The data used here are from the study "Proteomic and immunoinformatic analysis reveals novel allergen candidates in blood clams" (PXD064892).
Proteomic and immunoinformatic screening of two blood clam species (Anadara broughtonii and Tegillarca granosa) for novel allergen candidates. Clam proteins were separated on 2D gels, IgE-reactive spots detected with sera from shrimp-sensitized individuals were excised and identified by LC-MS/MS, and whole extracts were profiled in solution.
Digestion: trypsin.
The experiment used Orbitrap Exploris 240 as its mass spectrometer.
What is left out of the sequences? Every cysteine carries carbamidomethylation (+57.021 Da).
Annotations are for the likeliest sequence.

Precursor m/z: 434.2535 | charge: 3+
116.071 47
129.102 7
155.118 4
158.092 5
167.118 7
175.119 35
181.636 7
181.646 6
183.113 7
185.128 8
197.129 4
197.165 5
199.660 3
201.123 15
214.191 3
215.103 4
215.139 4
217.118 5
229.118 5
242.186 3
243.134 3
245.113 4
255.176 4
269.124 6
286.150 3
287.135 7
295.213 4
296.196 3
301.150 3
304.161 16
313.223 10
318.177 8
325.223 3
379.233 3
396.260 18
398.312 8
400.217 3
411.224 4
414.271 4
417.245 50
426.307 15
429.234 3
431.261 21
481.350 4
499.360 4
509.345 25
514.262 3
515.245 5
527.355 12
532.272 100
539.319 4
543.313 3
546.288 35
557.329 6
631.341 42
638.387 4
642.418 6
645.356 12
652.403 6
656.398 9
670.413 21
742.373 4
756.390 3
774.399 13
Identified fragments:
175.119 y1+
304.161 y2+
417.245 y3+
532.272 y4+
631.341 y5+
774.399 y6+
242.186 b2+
313.223 b3+
426.307 b4+
527.355 b5+
670.413 b6+
158.092 y1-NH3+
286.150 y2-H2O+
287.135 y2-NH3+
400.217 y3-NH3+
514.262 y4-H2O+
515.245 y4-NH3+
756.390 y6-H2O+
295.213 b3-H2O+
296.196 b3-NH3+
509.345 b5-H2O+
255.176 b5-H2O++
652.403 b6-H2O+
214.191 a2+
398.312 a4+
499.360 a5+
642.418 a6+
185.128 int(LA)
197.129 int(IT-H2O)
201.123 int(DL-CO)
215.103 int(VD)
215.139 int(IT)
217.118 int(TE[Methyl]-CO)
229.118 int(DL)
243.134 int(E[Methyl]V)
245.113 int(TE[Methyl])
429.234 int(AITE[Methyl])
Top hit: KLAITE[Methyl]VDLER (fairly confident)
Modifications: methylation on E6; Calculated monoisotopic mass: 1299.7398 Da; Precursor error: -0.9 ppm; Share of listed intensity explained: 66%; Backbone bonds with an ion: 9 of 10; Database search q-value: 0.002